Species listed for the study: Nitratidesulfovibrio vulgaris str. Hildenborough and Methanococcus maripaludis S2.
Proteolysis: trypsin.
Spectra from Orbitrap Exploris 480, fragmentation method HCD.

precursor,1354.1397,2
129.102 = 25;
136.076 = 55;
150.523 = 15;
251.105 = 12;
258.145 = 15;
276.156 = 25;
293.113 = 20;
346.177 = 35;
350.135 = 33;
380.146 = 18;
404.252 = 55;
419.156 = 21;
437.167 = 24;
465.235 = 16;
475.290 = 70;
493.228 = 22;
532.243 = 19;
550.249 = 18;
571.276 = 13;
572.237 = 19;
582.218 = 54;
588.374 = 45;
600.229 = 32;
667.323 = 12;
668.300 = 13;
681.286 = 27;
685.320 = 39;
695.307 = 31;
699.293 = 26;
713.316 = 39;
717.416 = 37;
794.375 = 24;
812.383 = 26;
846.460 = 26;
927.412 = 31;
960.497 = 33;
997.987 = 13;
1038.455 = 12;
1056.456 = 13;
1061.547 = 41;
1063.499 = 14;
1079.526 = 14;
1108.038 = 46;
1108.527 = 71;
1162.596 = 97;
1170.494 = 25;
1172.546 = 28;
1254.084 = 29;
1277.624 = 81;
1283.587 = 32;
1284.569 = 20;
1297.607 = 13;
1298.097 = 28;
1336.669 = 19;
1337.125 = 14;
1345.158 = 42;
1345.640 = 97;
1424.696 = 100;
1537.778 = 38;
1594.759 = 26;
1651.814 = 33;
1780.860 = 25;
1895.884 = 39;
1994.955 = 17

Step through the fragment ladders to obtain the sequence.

With a charge of 2+, the precursor at m/z 1354.1397 amounts to 2706.265 Da as a neutral molecule.

With water plus a proton (19.018) as the starting point, the y ladder from the C-terminus reads:
y2 276.156: +257.138 = a gap (could be E + K, or R + T, in either order)
y3 404.252: +128.096 = K
y4 475.290: +71.038 = A
y5 588.374: +113.084 = L/I
y6 717.416: +129.042 = E
y7 846.460: +129.044 = E
y8 960.497: +114.037 = N
y9 1061.547: +101.050 = T
y10 1162.596: +101.049 = T
y11 1277.624: +115.028 = D
y12 1424.696: +147.072 = F
y13 1537.778: +113.082 = L/I
y14 1651.814: +114.036 = N
y15 1780.860: +129.046 = E
y16 1895.884: +115.024 = D
y17 1994.955: +99.071 = V
Final y -> MH+: 712.32 = an open gap

Start at 1.007 (a proton) and follow the b series from the N-terminus:
b(n) 493.228: +492.221 = an open gap
b(n) 550.249: +57.021 = G
b(n) 713.316: +163.067 = Y
b(n) 812.383: +99.067 = V
b(n) 927.412: +115.029 = D
b(n) 1056.456: +129.044 = E
b(n) 1170.494: +114.038 = N
b(n) 1283.587: +113.093 = L/I

That gives <492.221>GYVDENLFDTTNEELAK<257.138>; these steps do not settle the rest. Mass does not tell L from I, so L stands for either.

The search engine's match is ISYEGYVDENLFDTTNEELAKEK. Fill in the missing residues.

- ISYE: calculated 492.222, observed 492.221
- EK: calculated 257.138, observed 257.138
Whole peptide: calculated 2706.255 Da, measured 2706.265.

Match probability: 99%
Fragment assignments: 129.10 is y1-H2O, 136.08 is imm(Y), 251.11 is int SY, 258.15 is y2-H2O, 276.16 is y2, 293.11 is int YE, 346.18 is b3-H2O, 350.14 is int YEG, 380.15 is int SYE, 404.25 is y3, 437.17 is int SYEG, 465.24 is a4, 475.29 is y4, 493.23 is b4, 532.24 is b5-H2O, 550.25 is b5, 588.37 is y5, 685.32 is a6, 695.31 is b6-H2O, 713.32 is b6, 717.42 is y6, 794.38 is b7-H2O, 812.38 is b7, 846.46 is y7, 927.41 is b8, 960.50 is y8, 997.99 is y17 2+, 1038.46 is b9-H2O, 1056.46 is b9, 1061.55 is y9, 1079.53 is y18 2+, 1108.04 is y19 2+, 1162.60 is y10, 1170.49 is b10, 1172.55 is y20 2+, 1254.08 is y21 2+, 1277.62 is y11, 1283.59 is b11, 1297.61 is y22 2+, 1345.64 is precursor-NH3 2+, 1424.70 is y12, 1537.78 is y13, 1651.81 is y14, 1780.86 is y15, 1895.88 is y16, 1994.96 is y17